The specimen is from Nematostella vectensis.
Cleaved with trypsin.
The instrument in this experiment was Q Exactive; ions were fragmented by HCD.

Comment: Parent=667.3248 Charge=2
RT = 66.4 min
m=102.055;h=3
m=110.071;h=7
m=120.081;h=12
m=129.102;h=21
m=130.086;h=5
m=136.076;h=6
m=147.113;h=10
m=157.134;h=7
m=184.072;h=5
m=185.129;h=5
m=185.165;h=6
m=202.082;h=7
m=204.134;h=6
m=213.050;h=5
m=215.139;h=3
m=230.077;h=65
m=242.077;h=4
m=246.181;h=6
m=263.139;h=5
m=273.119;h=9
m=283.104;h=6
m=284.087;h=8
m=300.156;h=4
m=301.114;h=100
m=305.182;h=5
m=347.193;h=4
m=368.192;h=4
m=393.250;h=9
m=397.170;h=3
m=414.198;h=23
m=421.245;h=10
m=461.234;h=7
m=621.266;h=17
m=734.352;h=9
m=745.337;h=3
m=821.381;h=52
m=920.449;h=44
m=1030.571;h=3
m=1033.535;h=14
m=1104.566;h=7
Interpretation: NDALVSIC(+57.02)NAEK (0.99)
Formula: C54H92N16O21S
Monoisotopic mass: 1332.6344 Da
Bond coverage: 9 of 11
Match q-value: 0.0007
Protein: 40S ribosomal protein S15a (NEMVEDRAFT_v1g159589, A7RJV0)
Precursor neutral mass: 1332.635 Da
Order not fixed by the main ion series: N1-D2, A10-E11
Fragment ions: b3 (301.114), b2 (230.077), y7 (821.381), y8 (920.449), b4 (414.198), y1-H2O (129.102), y5 (621.266), y9 (1033.535), y1 (147.113), y6 (734.352), a3 (273.119), b3-NH3 (284.087), a2 (202.082), int. AL-CO (157.134), y4 (461.234), y10 (1104.566), b3-H2O (283.104), b2-NH3 (213.050), y1-NH3 (130.086), int. AL (185.129), y3 (347.193), int. DAL (300.156), b4-NH3 (397.170), immonium E (102.055)